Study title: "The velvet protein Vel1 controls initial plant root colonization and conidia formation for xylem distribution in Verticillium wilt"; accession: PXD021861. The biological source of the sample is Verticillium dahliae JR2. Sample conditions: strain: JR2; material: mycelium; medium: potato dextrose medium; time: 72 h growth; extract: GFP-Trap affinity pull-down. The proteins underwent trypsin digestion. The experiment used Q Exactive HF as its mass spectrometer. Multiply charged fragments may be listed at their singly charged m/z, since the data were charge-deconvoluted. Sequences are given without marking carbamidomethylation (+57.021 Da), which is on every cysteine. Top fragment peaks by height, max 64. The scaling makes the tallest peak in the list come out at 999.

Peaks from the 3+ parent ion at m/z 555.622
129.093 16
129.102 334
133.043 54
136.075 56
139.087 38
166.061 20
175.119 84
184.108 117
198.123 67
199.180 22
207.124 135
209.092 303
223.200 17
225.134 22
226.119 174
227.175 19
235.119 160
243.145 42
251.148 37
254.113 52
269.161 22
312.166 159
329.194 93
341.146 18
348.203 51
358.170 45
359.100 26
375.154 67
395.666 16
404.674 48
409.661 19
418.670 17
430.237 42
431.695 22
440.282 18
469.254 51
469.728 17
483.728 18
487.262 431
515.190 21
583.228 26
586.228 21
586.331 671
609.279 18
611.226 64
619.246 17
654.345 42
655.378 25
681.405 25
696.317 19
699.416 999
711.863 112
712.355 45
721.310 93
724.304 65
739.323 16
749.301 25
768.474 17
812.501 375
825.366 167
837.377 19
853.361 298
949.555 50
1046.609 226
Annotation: 133.043 = C(cam) immonium; 175.119 = y1; 199.180 = internal II-CO; 207.124 = internal PH-CO; 225.134 = b2-H2O; 226.119 = b2-NH3; 227.175 = internal II; 235.119 = internal PH; 243.145 = b2; 251.148 = internal HI; 312.166 = y3-NH3; 329.194 = y3; 341.146 = b3-NH3; 348.203 = internal PHI; 358.170 = b3; 418.670 = b7-NH3 2+; 430.237 = y4; 469.254 = y5-H2O; 483.728 = b8 2+; 487.262 = y5; 586.331 = y6; 619.246 = b5; 654.345 = y12 2+; 681.405 = y7-H2O; 699.416 = y7; 711.863 = y13 2+; 812.501 = y8; 825.366 = a7; 853.361 = b7; 949.555 = y9; 1046.609 = y10
Plausible peptides: {"NKDTCPHIIVGTPGR": "secure, 99%"}
Modifications: only the fixed ones
Explained intensity: 73%
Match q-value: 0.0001
Residues the ladder does not order: N1-K2, T4-C5, P13-G14